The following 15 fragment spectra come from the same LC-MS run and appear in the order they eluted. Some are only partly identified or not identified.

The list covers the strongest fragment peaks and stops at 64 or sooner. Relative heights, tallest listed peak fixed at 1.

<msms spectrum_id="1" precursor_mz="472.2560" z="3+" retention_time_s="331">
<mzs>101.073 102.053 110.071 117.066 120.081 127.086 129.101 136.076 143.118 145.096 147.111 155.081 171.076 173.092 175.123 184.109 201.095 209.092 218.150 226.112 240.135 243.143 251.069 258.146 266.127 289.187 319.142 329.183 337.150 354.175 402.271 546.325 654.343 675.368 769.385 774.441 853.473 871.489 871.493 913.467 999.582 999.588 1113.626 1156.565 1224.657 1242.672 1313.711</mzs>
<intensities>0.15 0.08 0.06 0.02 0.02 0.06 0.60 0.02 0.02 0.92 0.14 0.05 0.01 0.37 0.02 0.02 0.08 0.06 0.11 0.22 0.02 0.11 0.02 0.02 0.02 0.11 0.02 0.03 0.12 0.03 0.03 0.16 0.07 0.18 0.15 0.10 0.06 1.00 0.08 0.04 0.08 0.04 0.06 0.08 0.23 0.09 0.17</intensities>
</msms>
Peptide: TAENKPVEGSIAAK
Confidence: 99%
Other possibilities: none close
Measured neutral mass: 1413.746 Da
Peak assignments:
y9: 871.489
y3^2: 145.096
y1-H2O: 129.101
b2: 173.092
y12-H2O: 1224.657
y7: 675.368
y13: 1313.711
y6: 546.325
y1: 147.111
y3: 289.187
y2: 218.150
y8: 774.441
y12: 1242.672
y10: 999.582
y9-H2O: 853.473
y11: 1113.626
b2-H2O: 155.081
y4: 402.271
y7-H2O^2: 329.183
internal-GSI: 258.146
internal-GSI-H2O: 240.135

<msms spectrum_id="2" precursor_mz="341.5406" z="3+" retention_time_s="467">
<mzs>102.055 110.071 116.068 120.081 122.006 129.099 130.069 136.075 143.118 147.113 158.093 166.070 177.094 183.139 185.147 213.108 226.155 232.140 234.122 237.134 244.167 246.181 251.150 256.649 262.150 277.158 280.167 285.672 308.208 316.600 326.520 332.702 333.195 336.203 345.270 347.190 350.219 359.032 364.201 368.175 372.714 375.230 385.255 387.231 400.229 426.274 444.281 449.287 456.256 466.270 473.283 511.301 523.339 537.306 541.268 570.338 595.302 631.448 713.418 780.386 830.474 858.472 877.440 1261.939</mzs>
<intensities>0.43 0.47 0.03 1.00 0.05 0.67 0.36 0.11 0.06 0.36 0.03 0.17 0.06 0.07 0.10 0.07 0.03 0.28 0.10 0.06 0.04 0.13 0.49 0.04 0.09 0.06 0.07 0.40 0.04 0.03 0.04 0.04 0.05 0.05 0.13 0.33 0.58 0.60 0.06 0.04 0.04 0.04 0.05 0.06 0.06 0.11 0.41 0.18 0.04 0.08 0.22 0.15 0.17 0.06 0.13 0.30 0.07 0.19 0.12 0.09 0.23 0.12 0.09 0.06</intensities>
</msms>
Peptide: IHVVEPTVK picked at isotope +1
Confidence: 99%
Other possibilities: none close
Measured neutral mass: 1021.600 Da (M+1 peak)
Peak assignments:
b3: 350.219
b2: 251.150
imm H: 110.071
imm E: 102.055
y4: 444.281
y1: 147.113
b4: 449.287
y2: 246.181
y4-H2O: 426.274
internal-HVV: 336.203

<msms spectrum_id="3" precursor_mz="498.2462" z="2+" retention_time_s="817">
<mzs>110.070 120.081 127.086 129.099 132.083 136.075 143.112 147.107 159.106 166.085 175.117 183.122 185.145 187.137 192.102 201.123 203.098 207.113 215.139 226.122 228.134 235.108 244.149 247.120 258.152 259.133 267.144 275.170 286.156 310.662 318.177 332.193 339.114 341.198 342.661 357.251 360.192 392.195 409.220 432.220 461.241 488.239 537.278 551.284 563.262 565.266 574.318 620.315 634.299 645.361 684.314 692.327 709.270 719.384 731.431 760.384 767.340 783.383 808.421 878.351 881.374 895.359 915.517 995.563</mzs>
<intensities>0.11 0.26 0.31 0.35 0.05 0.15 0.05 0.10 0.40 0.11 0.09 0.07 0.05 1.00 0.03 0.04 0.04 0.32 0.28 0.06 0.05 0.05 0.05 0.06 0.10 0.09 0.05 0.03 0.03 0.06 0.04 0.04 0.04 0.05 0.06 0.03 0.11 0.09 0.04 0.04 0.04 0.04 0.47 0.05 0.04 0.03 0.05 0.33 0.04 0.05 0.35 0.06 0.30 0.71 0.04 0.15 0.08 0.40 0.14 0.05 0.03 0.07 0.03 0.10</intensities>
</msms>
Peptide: SFDALEQGK picked at isotope +1
Confidence: 75%
Other possibilities: none close
Measured neutral mass: 994.478 Da (M+1 peak)
Peak assignments:
a2: 207.113
imm F: 120.081
y7: 760.384
y6: 645.361
b2: 235.108
y5: 574.318
y4: 461.241
y3: 332.193

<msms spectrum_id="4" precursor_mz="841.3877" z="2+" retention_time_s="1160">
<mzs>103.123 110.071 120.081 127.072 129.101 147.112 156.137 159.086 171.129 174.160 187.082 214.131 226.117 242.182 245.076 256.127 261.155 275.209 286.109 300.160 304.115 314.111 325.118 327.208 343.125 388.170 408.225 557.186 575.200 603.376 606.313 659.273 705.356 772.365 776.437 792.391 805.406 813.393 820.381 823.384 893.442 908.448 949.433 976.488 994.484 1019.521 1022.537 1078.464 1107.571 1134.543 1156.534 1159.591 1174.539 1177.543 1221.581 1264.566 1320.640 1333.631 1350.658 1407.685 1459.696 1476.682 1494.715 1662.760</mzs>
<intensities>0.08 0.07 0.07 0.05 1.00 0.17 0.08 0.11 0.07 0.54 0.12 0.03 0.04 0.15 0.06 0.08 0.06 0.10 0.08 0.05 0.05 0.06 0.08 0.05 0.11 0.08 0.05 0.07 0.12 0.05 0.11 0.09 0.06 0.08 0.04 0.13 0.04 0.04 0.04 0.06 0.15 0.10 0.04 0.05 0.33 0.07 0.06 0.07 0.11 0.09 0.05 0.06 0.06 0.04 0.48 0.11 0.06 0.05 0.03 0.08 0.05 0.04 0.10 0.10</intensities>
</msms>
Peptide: DASSVSDNESDWLKK picked at isotope +1
Confidence: 99%
Other possibilities: none close
Measured neutral mass: 1680.761 Da (M+1 peak)
Peak assignments:
y1-H2O: 129.101
y10: 1221.581
y1: 147.112
b4-H2O: 343.125
y13: 1494.715
y2: 275.209
y9: 1134.543
y12: 1407.685
y8: 1019.521
y11: 1320.640
y13-H2O: 1476.682
y6: 776.437

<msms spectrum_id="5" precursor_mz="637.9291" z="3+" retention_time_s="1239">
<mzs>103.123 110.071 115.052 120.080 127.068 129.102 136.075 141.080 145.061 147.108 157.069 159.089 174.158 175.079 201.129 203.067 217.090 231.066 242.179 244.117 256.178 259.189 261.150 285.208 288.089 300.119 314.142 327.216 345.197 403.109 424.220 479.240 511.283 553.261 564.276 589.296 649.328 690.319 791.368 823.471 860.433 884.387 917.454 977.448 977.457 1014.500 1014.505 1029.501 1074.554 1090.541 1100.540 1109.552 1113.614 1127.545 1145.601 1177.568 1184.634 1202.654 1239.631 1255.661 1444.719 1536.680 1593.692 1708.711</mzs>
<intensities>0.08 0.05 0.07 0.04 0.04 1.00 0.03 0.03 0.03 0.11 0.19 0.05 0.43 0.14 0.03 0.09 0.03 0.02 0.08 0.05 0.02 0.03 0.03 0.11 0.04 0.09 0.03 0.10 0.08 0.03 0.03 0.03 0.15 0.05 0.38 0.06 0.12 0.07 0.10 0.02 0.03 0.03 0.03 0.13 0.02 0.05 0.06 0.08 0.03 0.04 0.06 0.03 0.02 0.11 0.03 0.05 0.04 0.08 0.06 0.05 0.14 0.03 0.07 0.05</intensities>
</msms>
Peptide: SDN[Deamidated]GDDESLWTHEYNK picked at isotope +1
Confidence: 90%
Other possibilities: none close
Measured neutral mass: 1910.765 Da (M+1 peak)
Peak assignments:
y1-H2O: 129.102
y7: 977.448
y6: 791.368
b2: 203.067
y13: 1593.692
y5: 690.319
y9^2: 589.296
y9: 1177.568
y14: 1708.711
imm H: 110.071
y4: 553.261
imm W: 159.089
y8: 1090.541
imm Y: 136.075
y12: 1536.680
y3: 424.220

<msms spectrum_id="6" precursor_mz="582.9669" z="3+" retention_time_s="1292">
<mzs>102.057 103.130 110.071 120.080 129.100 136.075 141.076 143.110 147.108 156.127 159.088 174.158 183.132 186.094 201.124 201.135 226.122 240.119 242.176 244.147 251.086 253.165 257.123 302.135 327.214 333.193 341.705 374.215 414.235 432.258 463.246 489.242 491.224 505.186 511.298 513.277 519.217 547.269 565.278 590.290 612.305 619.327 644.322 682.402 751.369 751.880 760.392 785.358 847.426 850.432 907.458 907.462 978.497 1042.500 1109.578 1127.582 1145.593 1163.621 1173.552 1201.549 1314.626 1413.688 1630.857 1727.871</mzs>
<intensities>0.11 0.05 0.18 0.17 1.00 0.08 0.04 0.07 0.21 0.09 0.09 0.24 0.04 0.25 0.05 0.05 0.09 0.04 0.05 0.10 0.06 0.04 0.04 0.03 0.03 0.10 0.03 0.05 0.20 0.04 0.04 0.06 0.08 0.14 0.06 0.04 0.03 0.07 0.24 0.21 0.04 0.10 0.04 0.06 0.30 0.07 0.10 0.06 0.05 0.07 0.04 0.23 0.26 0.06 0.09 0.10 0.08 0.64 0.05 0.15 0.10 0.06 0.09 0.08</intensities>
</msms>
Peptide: DKGKEETFEHIVWK picked at isotope +1
Confidence: 70%
Other possibilities: none close
Measured neutral mass: 1745.879 Da (M+1 peak)
Peak assignments:
imm H: 110.071
imm F: 120.080
b10: 1201.549
b11: 1314.626
y2: 333.193
b2-H2O: 226.122
y13: 1630.857
y12^2: 751.880
b12: 1413.688
y5: 682.402
a10: 1173.552
y3: 432.258
y5^2: 341.705

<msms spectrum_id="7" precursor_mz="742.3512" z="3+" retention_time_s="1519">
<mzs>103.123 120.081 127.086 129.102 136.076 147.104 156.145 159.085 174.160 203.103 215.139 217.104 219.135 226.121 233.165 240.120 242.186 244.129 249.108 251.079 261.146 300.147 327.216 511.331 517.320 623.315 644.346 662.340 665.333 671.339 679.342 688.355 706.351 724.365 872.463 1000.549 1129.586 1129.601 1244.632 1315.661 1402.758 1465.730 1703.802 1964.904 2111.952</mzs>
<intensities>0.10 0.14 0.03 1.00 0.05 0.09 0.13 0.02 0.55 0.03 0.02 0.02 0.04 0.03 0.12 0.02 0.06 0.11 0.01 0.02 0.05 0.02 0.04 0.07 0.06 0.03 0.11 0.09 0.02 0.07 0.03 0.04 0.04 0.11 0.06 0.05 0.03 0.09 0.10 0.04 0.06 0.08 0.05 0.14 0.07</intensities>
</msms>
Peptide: LFDGAQDYAN[Deamidated]EKEVGQGINR
Confidence: 90%
Other possibilities: none close
Measured neutral mass: 2224.032 Da
Peak assignments:
imm F: 120.081
y18: 1964.904
a2: 233.165
y6: 644.346
y11: 1244.632
y10: 1129.601
y19: 2111.952
y8: 872.463
y9: 1000.549
y15-H2O: 1703.802
imm Y: 136.076
y12: 1315.661

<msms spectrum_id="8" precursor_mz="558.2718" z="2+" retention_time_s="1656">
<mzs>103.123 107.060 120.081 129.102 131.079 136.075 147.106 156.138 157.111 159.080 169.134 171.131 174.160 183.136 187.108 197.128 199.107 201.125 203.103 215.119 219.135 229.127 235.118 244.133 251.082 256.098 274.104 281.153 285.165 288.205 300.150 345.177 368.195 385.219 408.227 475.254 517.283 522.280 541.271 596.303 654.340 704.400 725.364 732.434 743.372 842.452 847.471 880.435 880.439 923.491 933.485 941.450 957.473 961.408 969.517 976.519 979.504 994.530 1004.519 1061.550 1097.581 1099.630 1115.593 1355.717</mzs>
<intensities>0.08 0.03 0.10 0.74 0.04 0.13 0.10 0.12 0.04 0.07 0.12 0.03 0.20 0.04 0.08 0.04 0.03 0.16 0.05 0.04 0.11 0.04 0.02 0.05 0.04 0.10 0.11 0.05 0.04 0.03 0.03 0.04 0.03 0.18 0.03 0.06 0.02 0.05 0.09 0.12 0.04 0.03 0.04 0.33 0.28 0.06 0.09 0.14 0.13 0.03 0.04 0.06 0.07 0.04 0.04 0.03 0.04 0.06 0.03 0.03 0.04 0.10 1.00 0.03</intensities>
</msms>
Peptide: ASDVFSTNFK
Confidence: 90%
Other possibilities: none close
Measured neutral mass: 1114.529 Da
Peak assignments:
y1-H2O: 129.102
y6: 743.372
y5: 596.303
b3: 274.104
imm F: 120.081
y8: 957.473
y7: 842.452
a2: 131.079
y6-H2O: 725.364
y3: 408.227

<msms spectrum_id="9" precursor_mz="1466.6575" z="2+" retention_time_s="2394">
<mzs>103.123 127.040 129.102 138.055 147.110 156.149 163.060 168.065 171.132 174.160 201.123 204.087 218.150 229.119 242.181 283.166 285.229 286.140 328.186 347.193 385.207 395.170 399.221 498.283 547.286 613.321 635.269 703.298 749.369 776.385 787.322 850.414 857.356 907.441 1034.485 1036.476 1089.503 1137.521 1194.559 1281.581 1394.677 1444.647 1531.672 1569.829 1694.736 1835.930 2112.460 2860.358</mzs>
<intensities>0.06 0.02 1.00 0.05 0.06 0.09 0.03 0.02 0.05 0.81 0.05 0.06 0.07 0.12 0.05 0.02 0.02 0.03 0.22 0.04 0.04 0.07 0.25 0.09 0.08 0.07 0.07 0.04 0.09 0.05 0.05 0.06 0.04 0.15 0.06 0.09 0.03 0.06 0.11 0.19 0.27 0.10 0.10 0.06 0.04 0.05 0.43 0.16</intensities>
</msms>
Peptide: DLVAVDYSTGSEYSYSGTEGTSDSIEAK picked at isotope +1
Confidence: 99%
Other possibilities: none close
Measured neutral mass: 2931.300 Da (M+1 peak)
Peak assignments:
y1-H2O: 129.102
b4: 399.221
b3: 328.186
y13: 1281.581
y9: 907.441
b2: 229.119
y12: 1194.559
y15: 1531.672
y14: 1444.647
y7: 749.369
y10: 1036.476
b5: 498.283
b6: 613.321
y2: 218.150
y1: 147.110
y11: 1137.521
y8: 850.414
a2: 201.123
b7: 776.385
y3: 347.193
internal-VAVD: 385.207
y16: 1694.736
internal-AVD: 286.140

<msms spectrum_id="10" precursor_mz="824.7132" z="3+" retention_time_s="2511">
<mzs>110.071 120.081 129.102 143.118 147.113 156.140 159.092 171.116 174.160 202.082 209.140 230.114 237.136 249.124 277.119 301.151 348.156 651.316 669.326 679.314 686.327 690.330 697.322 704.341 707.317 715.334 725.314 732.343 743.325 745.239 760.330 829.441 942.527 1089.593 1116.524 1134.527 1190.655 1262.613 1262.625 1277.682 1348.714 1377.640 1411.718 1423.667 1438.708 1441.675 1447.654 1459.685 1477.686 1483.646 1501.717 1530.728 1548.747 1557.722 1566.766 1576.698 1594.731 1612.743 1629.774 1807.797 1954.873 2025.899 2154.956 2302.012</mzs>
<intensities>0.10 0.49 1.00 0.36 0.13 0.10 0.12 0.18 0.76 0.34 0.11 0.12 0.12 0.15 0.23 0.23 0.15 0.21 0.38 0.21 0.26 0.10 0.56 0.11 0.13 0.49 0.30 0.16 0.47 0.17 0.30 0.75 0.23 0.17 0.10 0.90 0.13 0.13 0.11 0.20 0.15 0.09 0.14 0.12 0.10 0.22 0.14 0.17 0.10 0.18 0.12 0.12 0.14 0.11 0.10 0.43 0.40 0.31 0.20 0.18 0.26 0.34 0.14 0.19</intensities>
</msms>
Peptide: AVFEAFDEDWKPNTSGTSDVEK
Confidence: 90%
Other possibilities: none close
Measured neutral mass: 2471.118 Da
Peak assignments:
y1-H2O: 129.102
y11: 1134.527
imm F: 120.081
a2: 143.118
y18: 2025.899
y17: 1954.873
y20: 2302.012
b2: 171.116
y16: 1807.797
internal-FEA: 348.156
y19: 2154.956
y1: 147.113
imm W: 159.092
y12: 1262.625
y11-H2O: 1116.524

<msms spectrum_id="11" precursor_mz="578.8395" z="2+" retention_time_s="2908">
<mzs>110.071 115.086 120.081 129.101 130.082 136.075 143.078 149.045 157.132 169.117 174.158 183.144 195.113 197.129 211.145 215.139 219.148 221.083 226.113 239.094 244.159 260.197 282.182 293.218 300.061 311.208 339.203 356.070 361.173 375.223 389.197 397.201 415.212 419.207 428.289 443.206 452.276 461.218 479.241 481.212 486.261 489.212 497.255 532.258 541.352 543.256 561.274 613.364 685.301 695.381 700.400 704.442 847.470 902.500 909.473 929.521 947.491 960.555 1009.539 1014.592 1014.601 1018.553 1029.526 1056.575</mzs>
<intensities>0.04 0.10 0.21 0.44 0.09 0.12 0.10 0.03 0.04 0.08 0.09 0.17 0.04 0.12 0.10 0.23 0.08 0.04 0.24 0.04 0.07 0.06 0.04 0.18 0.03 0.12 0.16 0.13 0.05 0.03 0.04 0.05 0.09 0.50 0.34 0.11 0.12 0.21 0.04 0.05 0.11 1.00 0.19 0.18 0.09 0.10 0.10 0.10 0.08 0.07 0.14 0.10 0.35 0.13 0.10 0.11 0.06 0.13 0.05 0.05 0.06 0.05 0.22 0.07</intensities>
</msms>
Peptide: VPIFSPLVER
Confidence: 80%
Other possibilities: none close
Measured neutral mass: 1155.664 Da
Peak assignments:
y7: 847.470
imm F: 120.081
y6: 700.400
y8: 960.555
b2: 197.129
y5: 613.364

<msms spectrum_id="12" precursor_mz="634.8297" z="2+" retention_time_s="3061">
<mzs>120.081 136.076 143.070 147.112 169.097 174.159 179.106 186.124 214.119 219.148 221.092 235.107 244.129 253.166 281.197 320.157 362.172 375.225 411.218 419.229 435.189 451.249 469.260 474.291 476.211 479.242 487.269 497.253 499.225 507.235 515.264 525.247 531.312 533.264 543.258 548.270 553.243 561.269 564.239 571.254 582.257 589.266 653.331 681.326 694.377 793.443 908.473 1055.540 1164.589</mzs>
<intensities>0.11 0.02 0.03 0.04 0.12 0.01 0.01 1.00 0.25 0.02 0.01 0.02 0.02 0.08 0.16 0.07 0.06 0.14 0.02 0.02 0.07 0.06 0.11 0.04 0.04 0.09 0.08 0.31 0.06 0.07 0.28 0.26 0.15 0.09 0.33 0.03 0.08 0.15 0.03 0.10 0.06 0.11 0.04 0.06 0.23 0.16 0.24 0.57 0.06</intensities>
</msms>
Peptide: NVFDVYGVIDK
Confidence: 99%
Other possibilities: none close
Measured neutral mass: 1267.645 Da
Peak assignments:
a2: 186.124
y9: 1055.540
b2: 214.119
y8: 908.473
y6: 694.377
y7: 793.443
y5: 531.312
y3: 375.225
imm F: 120.081
internal-DVYG: 435.189
internal-VFD: 362.172
y1: 147.112
y4: 474.291
b4: 476.211
imm Y: 136.076
internal-VYGV: 419.229
y2-H2O: 244.129
internal-YG: 221.092

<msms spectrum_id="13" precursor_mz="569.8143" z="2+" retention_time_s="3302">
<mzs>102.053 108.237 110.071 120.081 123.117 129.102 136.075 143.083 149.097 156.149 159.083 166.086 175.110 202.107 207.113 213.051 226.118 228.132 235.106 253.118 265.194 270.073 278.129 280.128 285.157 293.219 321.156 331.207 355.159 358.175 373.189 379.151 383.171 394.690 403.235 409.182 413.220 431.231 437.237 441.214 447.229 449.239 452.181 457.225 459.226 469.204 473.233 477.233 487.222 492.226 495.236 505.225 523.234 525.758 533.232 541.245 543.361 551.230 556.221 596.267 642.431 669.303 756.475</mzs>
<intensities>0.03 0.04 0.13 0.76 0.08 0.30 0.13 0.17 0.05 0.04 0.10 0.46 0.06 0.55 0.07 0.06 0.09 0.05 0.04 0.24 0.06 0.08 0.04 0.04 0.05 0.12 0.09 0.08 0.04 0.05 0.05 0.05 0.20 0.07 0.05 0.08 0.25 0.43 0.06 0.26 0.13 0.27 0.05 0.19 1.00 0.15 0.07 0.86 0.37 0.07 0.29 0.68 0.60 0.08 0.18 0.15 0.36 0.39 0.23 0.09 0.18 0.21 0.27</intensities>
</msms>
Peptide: DN[Ammonia-loss]GLNVIVGVR
Confidence: 40%
Other possibilities: none close
Measured neutral mass: 1137.614 Da
Peak assignments:
y5: 543.361
y7: 756.475
y6: 642.431
b6: 596.267
y3: 331.207
b3: 270.073
b2: 213.051

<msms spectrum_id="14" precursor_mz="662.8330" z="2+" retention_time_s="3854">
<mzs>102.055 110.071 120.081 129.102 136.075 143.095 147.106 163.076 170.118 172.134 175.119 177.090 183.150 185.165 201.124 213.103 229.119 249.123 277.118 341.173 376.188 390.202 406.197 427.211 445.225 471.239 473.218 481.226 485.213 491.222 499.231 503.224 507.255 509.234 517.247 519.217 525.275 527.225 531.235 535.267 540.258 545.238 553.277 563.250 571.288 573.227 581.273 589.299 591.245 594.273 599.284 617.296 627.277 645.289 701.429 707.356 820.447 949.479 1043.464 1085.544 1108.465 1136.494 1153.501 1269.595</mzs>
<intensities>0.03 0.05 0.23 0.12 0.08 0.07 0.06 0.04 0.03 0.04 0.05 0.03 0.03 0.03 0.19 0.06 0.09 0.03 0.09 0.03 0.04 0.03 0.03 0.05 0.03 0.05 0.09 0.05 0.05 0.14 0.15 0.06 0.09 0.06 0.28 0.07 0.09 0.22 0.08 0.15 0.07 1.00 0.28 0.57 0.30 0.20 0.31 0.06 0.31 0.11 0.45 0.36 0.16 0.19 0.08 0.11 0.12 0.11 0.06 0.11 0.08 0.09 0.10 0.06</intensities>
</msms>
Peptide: DLFEILSTGSDK
Confidence: 80%
Other possibilities: none close
Measured neutral mass: 1323.651 Da
Peak assignments:
imm F: 120.081
a2: 201.124
y8: 820.447
y1-H2O: 129.102
y6: 594.273
y7: 707.356
y9: 949.479
b2: 229.119
y10-NH3^2: 540.258
b3: 376.188
y4: 406.197
imm E: 102.055

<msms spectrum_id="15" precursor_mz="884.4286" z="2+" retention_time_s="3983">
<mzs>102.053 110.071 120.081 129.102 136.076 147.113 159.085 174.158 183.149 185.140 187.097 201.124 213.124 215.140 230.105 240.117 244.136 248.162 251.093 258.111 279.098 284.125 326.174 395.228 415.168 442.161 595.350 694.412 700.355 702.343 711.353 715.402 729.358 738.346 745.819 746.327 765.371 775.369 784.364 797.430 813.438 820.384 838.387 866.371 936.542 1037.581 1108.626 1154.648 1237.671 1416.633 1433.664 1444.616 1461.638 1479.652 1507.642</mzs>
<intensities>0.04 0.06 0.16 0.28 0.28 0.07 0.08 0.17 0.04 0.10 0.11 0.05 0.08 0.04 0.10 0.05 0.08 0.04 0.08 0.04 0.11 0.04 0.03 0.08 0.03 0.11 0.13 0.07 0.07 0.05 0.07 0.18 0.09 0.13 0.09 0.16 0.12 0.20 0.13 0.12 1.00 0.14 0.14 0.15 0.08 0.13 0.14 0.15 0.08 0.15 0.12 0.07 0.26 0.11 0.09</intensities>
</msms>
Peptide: ADNNDEATEIVSLFTK picked at isotope +1
Confidence: 90%
Other possibilities: none close
Measured neutral mass: 1766.843 Da (M+1 peak)
Peak assignments:
y1-H2O: 129.102
imm F: 120.081
y10: 1108.626
y9: 1037.581
y5: 595.350
y8: 936.542
y3: 395.228
y11: 1237.671
y6: 694.412
y1: 147.113
imm E: 102.053
y2: 248.162

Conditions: The digesting enzyme was trypsin.